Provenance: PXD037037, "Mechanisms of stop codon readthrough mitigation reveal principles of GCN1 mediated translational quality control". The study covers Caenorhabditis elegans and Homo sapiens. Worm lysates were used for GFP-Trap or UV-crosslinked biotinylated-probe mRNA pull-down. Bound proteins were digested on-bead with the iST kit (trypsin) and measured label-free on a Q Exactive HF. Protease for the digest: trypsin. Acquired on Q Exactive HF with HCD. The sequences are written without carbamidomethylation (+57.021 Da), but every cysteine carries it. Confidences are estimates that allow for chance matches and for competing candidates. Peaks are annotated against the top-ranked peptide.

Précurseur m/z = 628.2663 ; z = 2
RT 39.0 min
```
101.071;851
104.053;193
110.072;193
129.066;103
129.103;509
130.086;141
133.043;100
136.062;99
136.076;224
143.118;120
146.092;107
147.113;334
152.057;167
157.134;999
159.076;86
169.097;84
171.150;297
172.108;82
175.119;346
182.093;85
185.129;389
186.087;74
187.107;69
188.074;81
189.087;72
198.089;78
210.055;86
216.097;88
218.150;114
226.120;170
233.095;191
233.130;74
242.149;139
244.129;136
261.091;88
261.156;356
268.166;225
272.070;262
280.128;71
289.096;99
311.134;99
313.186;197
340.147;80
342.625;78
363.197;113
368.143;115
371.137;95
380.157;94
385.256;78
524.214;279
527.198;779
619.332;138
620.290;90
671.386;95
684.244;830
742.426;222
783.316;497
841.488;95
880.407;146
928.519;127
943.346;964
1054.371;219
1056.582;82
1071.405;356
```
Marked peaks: nothing assigned
Sequences that fit: no reliable match
Measured neutral mass: 1254.518 Da